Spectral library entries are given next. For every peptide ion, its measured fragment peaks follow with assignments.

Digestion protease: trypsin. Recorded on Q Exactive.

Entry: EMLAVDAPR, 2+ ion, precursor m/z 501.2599
255.147=8 <y2-NH3>
261.098=27
261.155=4
325.200=12 <y3-H2O>
343.213=28 <y3>
356.165=25 <b3-H2O>
445.243=5
454.745=16
458.235=32 <y4>
557.301=32 <y5>
627.351=2
628.340=100 <y6>
629.916=2
638.318=5
741.422=67 <y7>
742.415=5
Conf.: almost certain

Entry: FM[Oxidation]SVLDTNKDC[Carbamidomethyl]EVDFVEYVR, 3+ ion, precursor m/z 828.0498
214.091=4
240.142=5
294.160=5
295.116=4 <b2>
382.148=5 <b3>
437.259=6 <y3>
453.216=4
459.230=5
522.639=4
549.264=4 <y4-NH3>
566.296=24 <y4>
581.762=4
592.784=4
597.295=5
623.867=5
664.292=6 <b11(2+)>
665.360=12 <y5>
676.853=5
683.300=9
688.812=4
730.316=4
751.681=5
764.351=4
769.822=4 <b13-NH3(2+)>
777.333=7
778.343=8 <b13(2+)>
807.026=11
807.391=5
808.684=4
813.426=5
821.075=4
829.727=10
835.865=18 <b14(2+)>
862.645=5
879.344=4
905.347=4
909.405=4 <b15(2+)>
909.457=6 <y7-H2O>
927.456=29 <y7>
932.425=5
958.933=5 <b16(2+)>
962.389=4
970.209=6
975.546=4
982.366=4
987.344=4
1023.952=5
1026.531=7 <y8>
1036.870=4
1070.717=5
1079.536=5
1094.512=28 <y18(2+)>
1096.014=10
1104.977=5 <b18(2+)>
1107.055=4
1670.708=22 <b14>
1725.652=9
1888.839=30 <y15>
2001.927=47 <y16>
2100.991=20 <y17>
2105.963=9
2188.017=56 <y18>
2465.150=22
2482.128=100 <precursor>
Conf.: almost certain